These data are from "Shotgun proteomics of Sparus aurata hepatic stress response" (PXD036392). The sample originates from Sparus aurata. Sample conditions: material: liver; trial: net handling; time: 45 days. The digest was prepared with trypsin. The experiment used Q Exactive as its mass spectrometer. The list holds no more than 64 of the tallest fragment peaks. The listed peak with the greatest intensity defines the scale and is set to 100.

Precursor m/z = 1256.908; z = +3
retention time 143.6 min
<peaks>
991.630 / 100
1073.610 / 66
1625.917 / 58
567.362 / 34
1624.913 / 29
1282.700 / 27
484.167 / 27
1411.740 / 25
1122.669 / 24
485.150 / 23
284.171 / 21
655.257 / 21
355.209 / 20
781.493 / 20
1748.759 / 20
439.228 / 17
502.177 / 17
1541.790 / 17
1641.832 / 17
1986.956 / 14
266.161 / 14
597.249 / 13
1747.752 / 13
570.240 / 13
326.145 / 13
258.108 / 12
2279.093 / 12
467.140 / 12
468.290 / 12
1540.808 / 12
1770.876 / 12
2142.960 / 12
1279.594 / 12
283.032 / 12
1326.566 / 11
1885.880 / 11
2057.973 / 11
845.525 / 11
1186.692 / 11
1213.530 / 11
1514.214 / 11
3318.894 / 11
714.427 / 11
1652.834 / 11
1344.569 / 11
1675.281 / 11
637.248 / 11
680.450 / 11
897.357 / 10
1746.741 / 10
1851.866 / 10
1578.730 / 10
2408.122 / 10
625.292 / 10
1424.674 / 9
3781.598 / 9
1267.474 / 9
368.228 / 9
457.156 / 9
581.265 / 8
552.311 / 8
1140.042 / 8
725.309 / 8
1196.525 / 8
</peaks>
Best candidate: QEEDIGAGDQGLMFGYATDETEEC(+57.02)MPLTIVLAHK [very strong, 99%]
Modifications: carbamidomethylation on C24
Bonds covered: 18 of 33
Protein match: S-adenosylmethionine synthase (MAT1A, A0A671YP32)
Measured neutral mass: 3767.702 Da
Order not shown by the fragments: Q1-E2, E3-D4, I5-L12, F14-Y16, T18-D19, T21-E22, P26-L27, H33-K34
Explained peaks:
- 991.630: y9
- 567.362: y5
- 1282.700: y11
- 484.167: b4-H2O
- 1411.740: y12
- 1122.669: y10
- 485.150: b4-NH3
- 284.171: y2
- 655.257: b6-NH3
- 355.209: y3
- 781.493: y7
- 502.177: b4
- 1641.832: y14
- 1986.956: y17
- 266.161: y2-H2O
- 597.249: b5-H2O
- 258.108: b2
- 468.290: y4
- 1770.876: y15
- 1326.566: b13-H2O
- 2057.973: y18
- 1213.530: b12
- 1344.569: b13
- 680.450: y6
- 897.357: b9-H2O
- 2408.122: y21-NH3
- 725.309: b7-H2O
Likely co-fragmented peptide: YFNPIGAHC(+57.02)SGQIGEDPQGIPNNLLPYVAQVAIGR (3+, m/z 1255.97): y7 714.427, y10 1073.610, y11 1186.692, y15 1624.913, b16 1746.741